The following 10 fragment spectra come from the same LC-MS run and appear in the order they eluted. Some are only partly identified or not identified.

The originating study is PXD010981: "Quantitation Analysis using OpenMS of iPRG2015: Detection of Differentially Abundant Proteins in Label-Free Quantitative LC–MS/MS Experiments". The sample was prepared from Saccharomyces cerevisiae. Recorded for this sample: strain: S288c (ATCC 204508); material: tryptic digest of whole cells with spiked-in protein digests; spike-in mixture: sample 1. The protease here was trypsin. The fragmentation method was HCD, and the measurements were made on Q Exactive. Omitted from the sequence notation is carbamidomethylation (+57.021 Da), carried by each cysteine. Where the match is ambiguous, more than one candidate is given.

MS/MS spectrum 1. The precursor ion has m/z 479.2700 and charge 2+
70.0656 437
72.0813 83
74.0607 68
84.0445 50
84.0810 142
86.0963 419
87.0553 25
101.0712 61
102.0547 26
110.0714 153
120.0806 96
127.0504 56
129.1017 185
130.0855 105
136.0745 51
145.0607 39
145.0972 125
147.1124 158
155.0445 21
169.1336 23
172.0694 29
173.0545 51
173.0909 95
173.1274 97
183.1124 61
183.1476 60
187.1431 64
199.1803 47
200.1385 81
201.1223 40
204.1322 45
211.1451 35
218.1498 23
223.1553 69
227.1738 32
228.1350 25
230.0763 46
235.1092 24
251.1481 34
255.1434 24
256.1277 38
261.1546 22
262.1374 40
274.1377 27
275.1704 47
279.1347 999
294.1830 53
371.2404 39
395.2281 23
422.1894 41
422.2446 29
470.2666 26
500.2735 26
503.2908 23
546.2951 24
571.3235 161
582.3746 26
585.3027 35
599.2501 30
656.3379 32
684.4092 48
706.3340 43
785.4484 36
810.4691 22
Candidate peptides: {"TATIAEVPR": 0.70}
Ions assigned:
immonium P 70.0656
immonium L/I 86.0963
y5 571.3235
a2 145.0972
b2 173.0909
immonium V 72.0813
a1 74.0607
immonium E-H2O 84.0445
y6 684.4092
y3 371.2404
b3-H2O 256.1277
y7 785.4484
b3 274.1377
p-H2O^2+ 470.2666
immonium E 102.0547
y4 500.2735
y2-NH3 255.1434

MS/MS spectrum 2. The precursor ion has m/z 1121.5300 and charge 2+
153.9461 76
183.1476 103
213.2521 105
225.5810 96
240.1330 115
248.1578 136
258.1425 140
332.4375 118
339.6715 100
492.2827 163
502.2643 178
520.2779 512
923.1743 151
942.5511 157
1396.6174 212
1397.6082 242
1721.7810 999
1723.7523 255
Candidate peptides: {"KEYVPLDNAEQSTSSSQETK isolated at M+1": 0.60}
Ions assigned:
y16 1721.7810
b4 520.2779
y13 1396.6174
b4-H2O 502.2643
a4 492.2827
b2 258.1425
y2 248.1578
b2-H2O 240.1330

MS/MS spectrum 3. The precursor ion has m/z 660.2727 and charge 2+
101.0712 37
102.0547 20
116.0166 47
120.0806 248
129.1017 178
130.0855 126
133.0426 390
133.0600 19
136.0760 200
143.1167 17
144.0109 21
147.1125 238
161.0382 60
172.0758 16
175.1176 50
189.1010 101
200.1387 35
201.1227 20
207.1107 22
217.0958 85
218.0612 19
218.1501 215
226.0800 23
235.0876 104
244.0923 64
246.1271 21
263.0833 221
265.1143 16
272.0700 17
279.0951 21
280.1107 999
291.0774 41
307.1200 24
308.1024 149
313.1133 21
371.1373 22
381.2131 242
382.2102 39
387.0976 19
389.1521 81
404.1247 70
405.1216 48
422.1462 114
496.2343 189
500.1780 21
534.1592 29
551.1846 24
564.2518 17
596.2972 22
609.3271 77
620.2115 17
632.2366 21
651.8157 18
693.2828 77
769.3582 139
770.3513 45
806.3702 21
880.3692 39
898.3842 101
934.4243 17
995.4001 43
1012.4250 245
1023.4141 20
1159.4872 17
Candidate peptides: {"CFNECIDYAK": 0.99}
Modifications: only the fixed ones
Explained intensity: 74%
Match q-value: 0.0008
Source protein: NADP-specific glutamate dehydrogenase 1 (GDH1, P07262)
Position in protein: 410-419
Ions assigned:
a2 280.1107
a1 133.0426
immonium F 120.0806
y8 1012.4250
y3 381.2131
y1 147.1125
y2 218.1501
immonium Y 136.0760
y4 496.2343
y1-H2O 129.1017
b2 308.1024
y6 769.3582
y1-NH3 130.0855
b3 422.1462
y7 898.3842
y5 609.3271
internal NE 244.0923
b3-NH3 405.1216
y8-NH3 995.4001
y7-H2O 880.3692
y2-H2O 200.1387
b4-NH3 534.1592
b4 551.1846
internal NE-H2O 226.0800
internal DY 279.0951
y2-NH3 201.1227
immonium E 102.0547
y9 1159.4872

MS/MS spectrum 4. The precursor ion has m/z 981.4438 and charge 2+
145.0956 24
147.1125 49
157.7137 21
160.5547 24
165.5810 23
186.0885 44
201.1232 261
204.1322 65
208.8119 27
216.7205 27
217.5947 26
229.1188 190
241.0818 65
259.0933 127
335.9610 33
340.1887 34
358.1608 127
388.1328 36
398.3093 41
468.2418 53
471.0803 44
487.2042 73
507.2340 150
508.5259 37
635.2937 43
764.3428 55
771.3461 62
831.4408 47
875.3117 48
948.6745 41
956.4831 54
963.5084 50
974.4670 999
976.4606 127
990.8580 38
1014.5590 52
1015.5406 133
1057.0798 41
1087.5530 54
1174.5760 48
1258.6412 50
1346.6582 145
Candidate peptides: {"DIEEEGDSIPLEQSTN(+0.98)GK": 0.95}
Modifications: deamidation on N16
Explained intensity: 66%
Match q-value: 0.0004
Source protein: Arginine--tRNA ligase, cytoplasmic (YDR341C, Q05506)
Position in protein: 230-247
Ions assigned:
y9 974.4670
a2 201.1232
b2 229.1188
y5 507.2340
y13 1346.6582
b3 358.1608
b4 487.2042
y2 204.1322
y7 764.3428
y10 1087.5530
y9-H2O 956.4831
internal PLEQ 468.2418
y1 147.1125
b8 875.3117
y11 1174.5760
y6 635.2937
internal EEE 388.1328

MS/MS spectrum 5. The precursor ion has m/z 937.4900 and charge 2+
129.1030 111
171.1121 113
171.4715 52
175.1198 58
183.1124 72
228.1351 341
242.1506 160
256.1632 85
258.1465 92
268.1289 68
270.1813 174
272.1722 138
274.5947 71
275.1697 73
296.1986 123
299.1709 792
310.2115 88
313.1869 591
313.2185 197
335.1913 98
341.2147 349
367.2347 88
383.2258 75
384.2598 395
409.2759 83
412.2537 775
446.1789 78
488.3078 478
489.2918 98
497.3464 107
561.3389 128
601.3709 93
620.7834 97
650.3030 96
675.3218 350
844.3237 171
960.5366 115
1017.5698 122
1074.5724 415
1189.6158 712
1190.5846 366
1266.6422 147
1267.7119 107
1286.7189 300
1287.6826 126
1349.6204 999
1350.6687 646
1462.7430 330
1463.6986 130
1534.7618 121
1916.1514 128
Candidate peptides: {"IGVAAICN(+0.98)GGGGASSIVIEK": 0.99}
Modifications: deamidation on N8
Explained intensity: 59%
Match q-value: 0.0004
Source protein: Acetyl-CoA acetyltransferase (ERG10, P41338)
Position in protein: 378-397
Ions assigned:
y14 1349.6204
internal GVAA 299.1709
b5 412.2537
y13 1189.6158
y4 488.3078
y12 1074.5724
a5 384.2598
y14^2+ 675.3218
b4 341.2147
internal GVA 228.1351
y15 1462.7430
b3 270.1813
internal VAA 242.1506
y11 1017.5698
y10 960.5366
b2 171.1121
y1-H2O 129.1030
y2-H2O 258.1465
internal AAI 256.1632

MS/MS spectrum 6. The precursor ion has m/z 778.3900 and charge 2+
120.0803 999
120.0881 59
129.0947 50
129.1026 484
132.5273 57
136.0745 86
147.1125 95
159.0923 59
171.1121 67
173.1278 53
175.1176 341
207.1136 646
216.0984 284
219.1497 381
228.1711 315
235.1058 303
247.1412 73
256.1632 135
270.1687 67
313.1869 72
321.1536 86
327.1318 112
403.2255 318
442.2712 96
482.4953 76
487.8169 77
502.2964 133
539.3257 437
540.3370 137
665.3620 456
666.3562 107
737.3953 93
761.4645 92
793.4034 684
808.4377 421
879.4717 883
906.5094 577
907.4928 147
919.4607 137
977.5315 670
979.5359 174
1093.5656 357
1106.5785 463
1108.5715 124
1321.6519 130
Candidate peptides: {"SFSQEALQYVVER": 0.99}
Modifications: none
Explained intensity: 53%
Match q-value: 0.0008
Source protein: Fatty acid synthase subunit beta (FAS1, P07149)
Position in protein: 1865-1877
Ions assigned:
immonium F 120.0803
y6 793.4034
y8 977.5315
a2 207.1136
y7 906.5094
y9 1106.5785
y5 665.3620
y1 175.1176
y3 403.2255
b2 235.1058
internal SQ 216.0984
y4 502.2964
y11 1321.6519
immonium Y 136.0745
internal ALQ 313.1869

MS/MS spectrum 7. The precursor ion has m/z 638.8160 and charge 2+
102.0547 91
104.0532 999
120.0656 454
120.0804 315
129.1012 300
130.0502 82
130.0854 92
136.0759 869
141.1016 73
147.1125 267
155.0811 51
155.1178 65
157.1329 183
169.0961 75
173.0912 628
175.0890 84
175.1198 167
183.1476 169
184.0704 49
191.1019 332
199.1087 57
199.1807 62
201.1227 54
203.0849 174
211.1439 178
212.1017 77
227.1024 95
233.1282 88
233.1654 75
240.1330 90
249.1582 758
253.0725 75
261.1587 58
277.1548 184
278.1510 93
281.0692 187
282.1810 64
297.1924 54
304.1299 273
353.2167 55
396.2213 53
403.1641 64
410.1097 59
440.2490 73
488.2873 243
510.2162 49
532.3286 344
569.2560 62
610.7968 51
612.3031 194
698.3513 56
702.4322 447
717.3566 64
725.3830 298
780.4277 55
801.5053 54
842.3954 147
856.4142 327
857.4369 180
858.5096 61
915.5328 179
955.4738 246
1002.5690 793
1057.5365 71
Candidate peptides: {"LPAASLGDMVMAT": 0.99}
Modifications: none
Explained intensity: 33%
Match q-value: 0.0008
Source protein: Large ribosomal subunit protein uL14A (RPL23A, P0CX41)
Position in protein: 49-61
Ions assigned:
immonium M 104.0532
y2-H2O 173.0912
y1 120.0656
y2 191.1019
b9 856.4142
b8 725.3830
y3-H2O 304.1299
b2 211.1439
a2 183.1476
y1-H2O 102.0547
internal PAA 240.1330
b5 440.2490
b3 282.1810
internal GDMV 403.1641
b4 353.2167

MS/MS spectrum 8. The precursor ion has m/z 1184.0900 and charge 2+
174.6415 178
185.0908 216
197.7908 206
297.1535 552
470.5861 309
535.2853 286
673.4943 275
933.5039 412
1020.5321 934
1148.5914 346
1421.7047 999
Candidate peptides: {"TSPSPAQLYSWQSPTLSFSGPK isolated at M+1": 0.60}
Ions assigned:
y13 1421.7047
y10 1020.5321
internal PAQ 297.1535
y9 933.5039
y11 1148.5914
y5 535.2853
internal SP 185.0908

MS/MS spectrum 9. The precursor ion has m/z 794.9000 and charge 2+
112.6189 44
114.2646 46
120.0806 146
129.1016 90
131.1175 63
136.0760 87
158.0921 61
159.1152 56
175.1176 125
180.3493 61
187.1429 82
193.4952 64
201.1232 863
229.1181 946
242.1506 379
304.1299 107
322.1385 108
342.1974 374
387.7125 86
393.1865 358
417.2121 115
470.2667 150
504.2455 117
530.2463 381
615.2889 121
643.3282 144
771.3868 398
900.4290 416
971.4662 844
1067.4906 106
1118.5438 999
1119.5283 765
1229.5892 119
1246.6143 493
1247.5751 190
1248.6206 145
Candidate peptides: {"DLLQFAEQIHSMR isolated at M+1": 0.95}
Modifications: none
Explained intensity: 72%
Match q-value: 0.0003
Source protein: IML2-like protein YKR018C (YKR018C, P36114)
Position in protein: 222-234
Ions assigned:
y9 1118.5438
b2 229.1181
a2 201.1232
y8 971.4662
y10 1246.6143
y7 900.4290
y6 771.3868
y4 530.2463
b3 342.1974
y3 393.1865
b4 470.2667
immonium F 120.0806
y5 643.3282
y1 175.1176
y10-NH3^2+ 615.2889
y10-NH3 1229.5892
y1-NH3 158.0921

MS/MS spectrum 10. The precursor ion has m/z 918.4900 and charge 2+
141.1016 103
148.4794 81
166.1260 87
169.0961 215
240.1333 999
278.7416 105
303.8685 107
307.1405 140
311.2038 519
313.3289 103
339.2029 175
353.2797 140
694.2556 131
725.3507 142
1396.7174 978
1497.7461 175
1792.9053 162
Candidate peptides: {"PAAVTPLNALYFASLCK": 0.90}
Modifications: only the fixed ones
Explained intensity: 79%
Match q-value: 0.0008
Source protein: Magnesium-activated aldehyde dehydrogenase, cytosolic (ALD6, P54115)
Position in protein: 197-213
Ions assigned:
b3 240.1333
y12 1396.7174
a4 311.2038
b2 169.0961
b4 339.2029
y13 1497.7461
y6 725.3507
y2 307.1405
a2 141.1016